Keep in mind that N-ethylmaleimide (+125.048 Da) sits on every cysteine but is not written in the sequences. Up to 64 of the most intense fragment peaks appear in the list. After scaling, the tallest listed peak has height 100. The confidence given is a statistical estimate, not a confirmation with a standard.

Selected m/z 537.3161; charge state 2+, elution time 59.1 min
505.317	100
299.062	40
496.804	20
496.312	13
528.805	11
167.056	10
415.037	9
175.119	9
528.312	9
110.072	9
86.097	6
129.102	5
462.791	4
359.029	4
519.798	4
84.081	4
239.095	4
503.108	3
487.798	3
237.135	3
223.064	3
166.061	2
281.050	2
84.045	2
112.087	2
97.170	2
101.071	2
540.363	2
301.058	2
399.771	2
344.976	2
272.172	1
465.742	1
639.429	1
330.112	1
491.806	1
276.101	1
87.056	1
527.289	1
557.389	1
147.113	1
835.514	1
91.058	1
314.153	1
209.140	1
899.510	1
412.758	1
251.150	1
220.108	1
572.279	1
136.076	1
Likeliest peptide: QM[Oxidation]AAVLLRR (90%)
Chemical formula: C45H84N16O12S
Precursor mass error: +0.1 ppm
Share of listed intensity explained: 48%
Backbone bonds with an ion: 3 of 8
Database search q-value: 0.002
Protein's organism: Drosophila melanogaster
Residues whose order the peaks leave open: Q1-M2, A3-V5, L6-R8
Ion assignments: [(505.317, "p-CH4SO 2+"), (528.805, "p-NH3 2+"), (175.119, "y1"), (528.312, "p-H2O 2+"), (86.097, "L/I immonium"), (84.045, "Q-NH3 immonium"), (112.087, "R-NH3 immonium"), (101.071, "a1"), (540.363, "y4-NH3"), (399.771, "y7 2+"), (639.429, "y5-NH3"), (330.112, "b3-NH3"), (276.101, "b2"), (557.389, "y4"), (835.514, "b8-CH4SO"), (899.510, "b8")]

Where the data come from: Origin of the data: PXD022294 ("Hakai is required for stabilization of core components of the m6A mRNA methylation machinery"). Sample species: Drosophila melanogaster. Sample details: strain: S2R+; material: cells; genotype: control knockdown (lacZ dsRNA). The peptides result from digestion with trypsin. The peptide ions were fragmented by HCD; the mass spectrometer was Q Exactive Plus.